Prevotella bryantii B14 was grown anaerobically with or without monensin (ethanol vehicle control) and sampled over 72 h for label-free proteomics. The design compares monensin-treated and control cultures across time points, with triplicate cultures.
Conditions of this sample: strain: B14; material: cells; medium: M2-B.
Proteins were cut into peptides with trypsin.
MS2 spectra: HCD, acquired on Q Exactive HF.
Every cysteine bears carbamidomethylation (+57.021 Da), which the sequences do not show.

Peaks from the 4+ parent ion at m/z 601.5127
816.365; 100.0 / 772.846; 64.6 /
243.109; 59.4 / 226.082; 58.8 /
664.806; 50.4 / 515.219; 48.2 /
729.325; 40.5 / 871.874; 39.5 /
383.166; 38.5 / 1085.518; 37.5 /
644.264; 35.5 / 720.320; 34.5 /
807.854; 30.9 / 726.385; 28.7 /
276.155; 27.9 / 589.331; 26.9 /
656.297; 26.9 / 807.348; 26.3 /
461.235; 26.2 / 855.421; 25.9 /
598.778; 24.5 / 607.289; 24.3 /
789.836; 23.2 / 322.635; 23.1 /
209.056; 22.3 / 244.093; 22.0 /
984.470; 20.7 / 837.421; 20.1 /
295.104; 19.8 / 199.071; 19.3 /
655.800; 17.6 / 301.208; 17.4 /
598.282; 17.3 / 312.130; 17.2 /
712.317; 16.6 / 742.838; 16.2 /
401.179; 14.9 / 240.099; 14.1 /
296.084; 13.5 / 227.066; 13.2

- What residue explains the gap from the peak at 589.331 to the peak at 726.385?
  The gap comes to 137.054. The residue that fits is histidine (H), residue mass 137.059.

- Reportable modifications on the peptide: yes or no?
  No, none to report.

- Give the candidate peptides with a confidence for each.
  NQSANEQSSEDQTEEHKANKE [99%]

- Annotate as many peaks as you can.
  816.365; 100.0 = y14(2+) / 772.846; 64.6 = y13(2+) /
243.109; 59.4 = b2 / 226.082; 58.8 = b2-17 /
664.806; 50.4 = y11(2+) / 515.219; 48.2 = b5 /
729.325; 40.5 = y12(2+) / 871.874; 39.5 = y15-17(2+) /
383.166; 38.5 = b4-18 / 1085.518; 37.5 = y9 /
644.264; 35.5 = b6 / 720.320; 34.5 = y12-18(2+) /
807.854; 30.9 = y14-17(2+) / 726.385; 28.7 = y6 /
276.155; 27.9 = y2 / 589.331; 26.9 = y5 /
656.297; 26.9 = y11-17(2+) / 807.348; 26.3 = y14-18(2+) /
461.235; 26.2 = y4 / 855.421; 25.9 = y7 /
598.778; 24.5 = y10-17(2+) / 607.289; 24.3 = y10(2+) /
789.836; 23.2 = unassigned / 322.635; 23.1 = unassigned /
209.056; 22.3 = unassigned / 244.093; 22.0 = internal NE /
984.470; 20.7 = y8 / 837.421; 20.1 = y7-18 /
295.104; 19.8 = unassigned / 199.071; 19.3 = unassigned /
655.800; 17.6 = y11-18(2+) / 301.208; 17.4 = unassigned /
598.282; 17.3 = y10-18(2+) / 312.130; 17.2 = b3-18 /
712.317; 16.6 = unassigned / 742.838; 16.2 = unassigned /
401.179; 14.9 = b4 / 240.099; 14.1 = unassigned /
296.084; 13.5 = unassigned / 227.066; 13.2 = unassigned

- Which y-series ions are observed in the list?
  y2, y4, y5, y6, y7, y8, y9, y10, y11, y12, y13 and y14.

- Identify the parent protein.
  ATP-dependent zinc metalloprotease FtsH (ftsH, D8DT63), residues 675 to 695.

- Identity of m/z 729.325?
  The ion observed at m/z 729.325 is y12(2+). It represents the last 12 residues (EDQTEEHKANKE), charge 2+.